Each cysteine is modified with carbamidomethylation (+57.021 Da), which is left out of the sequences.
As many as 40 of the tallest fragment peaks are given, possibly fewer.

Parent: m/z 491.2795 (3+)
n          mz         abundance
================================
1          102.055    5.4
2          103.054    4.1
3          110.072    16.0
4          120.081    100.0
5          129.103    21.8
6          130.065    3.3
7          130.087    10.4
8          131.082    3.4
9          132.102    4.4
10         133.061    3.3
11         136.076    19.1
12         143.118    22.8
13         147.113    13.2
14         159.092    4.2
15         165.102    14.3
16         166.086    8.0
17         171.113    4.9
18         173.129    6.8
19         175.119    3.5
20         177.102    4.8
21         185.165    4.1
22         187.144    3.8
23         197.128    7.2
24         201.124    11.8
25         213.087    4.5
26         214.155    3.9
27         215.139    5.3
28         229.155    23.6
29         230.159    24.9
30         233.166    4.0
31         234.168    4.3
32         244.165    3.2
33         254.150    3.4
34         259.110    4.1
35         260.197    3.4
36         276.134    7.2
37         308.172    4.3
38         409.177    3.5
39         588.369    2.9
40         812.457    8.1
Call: FQLGTLSHTLNIK
Match confidence: firm, 99%
Also possible: nothing close
Calculated monoisotopic mass: 1470.8195 Da
Precursor error: -1.9 ppm
Backbone bonds with an ion: 6 of 12
From protein: AP-3 complex subunit beta-1 (Ap3b1, Q9Z1T1)
Protein positions: 618-630
Taxon: Mus musculus
Order not fixed by the main ion series: F1-Q2, L3-L6, S7-H8, L10-N11
Ions assigned:
ion	m/z
Imm-H	110.072
Imm-F	120.081
y1-H2O	129.103
y1-NH3	130.087
int. LG-CO	143.118
y1	147.113
int. LG	171.113
int. LS-CO	173.129
int. TL-CO	187.144
int. TL-H2O	197.128
int. LS	201.124
int. TL	215.139
y4++	244.165
b2-NH3	259.110
y2	260.197
b2	276.134
y5	588.369
y7	812.457

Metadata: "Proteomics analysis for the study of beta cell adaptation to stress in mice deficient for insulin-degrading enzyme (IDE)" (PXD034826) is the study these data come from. Organism(s): Mus musculus. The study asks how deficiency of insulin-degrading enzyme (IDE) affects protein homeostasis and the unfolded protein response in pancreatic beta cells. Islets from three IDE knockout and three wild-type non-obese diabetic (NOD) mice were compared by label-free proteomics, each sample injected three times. Sample conditions: strain: NOD; material: pancreatic islets. The digest was prepared with trypsin. Instrument | timsTOF. Charge deconvolution was applied to those fragments whose charge was readable.